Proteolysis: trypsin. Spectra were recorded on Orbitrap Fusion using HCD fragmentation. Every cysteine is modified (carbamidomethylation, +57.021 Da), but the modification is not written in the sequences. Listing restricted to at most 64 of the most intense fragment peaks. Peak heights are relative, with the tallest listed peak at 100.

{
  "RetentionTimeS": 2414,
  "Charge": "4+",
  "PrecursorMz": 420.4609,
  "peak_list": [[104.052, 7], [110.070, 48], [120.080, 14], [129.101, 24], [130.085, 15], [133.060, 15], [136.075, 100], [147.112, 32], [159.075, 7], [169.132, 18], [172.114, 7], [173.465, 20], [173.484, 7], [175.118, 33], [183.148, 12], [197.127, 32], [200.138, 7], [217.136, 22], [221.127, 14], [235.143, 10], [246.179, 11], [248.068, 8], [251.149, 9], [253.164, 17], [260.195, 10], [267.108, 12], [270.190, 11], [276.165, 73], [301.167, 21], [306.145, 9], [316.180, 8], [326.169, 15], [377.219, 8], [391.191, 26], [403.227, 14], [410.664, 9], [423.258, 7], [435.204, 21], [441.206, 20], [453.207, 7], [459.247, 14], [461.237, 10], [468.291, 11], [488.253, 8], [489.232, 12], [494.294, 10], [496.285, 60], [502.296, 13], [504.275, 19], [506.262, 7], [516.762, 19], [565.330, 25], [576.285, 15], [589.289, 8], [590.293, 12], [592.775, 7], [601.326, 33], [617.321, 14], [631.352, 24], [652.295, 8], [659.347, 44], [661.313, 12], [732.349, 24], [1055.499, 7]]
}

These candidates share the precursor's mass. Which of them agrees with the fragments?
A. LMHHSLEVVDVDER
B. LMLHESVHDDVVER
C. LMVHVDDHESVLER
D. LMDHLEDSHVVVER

Candidate B. The counts of b and y ions that match are 2 for A, 10 for B, 1 for C and 3 for D.

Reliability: 0.99
Ion assignments: 104.052 = imm. M, 110.070 = imm. H, 175.118 = y1, 217.136 = a2, 403.227 = y3, 435.204 = y7++, 441.206 = y11+++, 453.207 = int HESV, 502.296 = y4, 592.775 = y10++, 617.321 = y5, 652.295 = y11-H2O++, 661.313 = y11++, 732.349 = y6, 1055.499 = y9